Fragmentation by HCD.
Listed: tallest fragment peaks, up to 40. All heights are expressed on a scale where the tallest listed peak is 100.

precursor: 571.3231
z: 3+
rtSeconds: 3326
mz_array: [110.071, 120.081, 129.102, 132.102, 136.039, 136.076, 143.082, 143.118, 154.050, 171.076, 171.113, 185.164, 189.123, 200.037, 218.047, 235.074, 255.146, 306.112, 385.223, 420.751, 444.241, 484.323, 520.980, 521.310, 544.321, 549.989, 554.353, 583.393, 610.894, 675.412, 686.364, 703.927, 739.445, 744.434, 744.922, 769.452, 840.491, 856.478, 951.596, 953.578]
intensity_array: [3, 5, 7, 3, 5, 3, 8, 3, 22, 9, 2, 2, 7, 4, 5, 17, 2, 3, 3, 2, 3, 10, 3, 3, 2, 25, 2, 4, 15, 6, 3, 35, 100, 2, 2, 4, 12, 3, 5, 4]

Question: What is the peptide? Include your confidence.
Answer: SM[+15.9949]AGELRPASLVVLPR
Confidence: near certain, 99%
Next best: n/a

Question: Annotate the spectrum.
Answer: y4 at 484.323, y5 at 583.393, y9 at 951.596, y10^2+ at 554.353, y11^2+ at 610.894, y12^2+ at 675.412, y13^2+ at 703.927, y14^2+ at 739.445, b2 at 235.074, b3 at 306.112, y2-NH3 at 255.146, b2-CH4SO at 171.076, prec-CH4SO^3+ at 549.989, prec^2+ at 856.478

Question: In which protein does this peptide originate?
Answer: D-glutamate cyclase, mitochondrial (DGLUCY, Q7Z3D6), residues 31 to 46.

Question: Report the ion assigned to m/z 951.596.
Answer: The ion observed at m/z 951.596 is y9. It represents the last 9 residues (PASLVVLPR), charge 1+.

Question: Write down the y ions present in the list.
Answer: y4, y5, y9, y10, y11, y12, y13 and y14.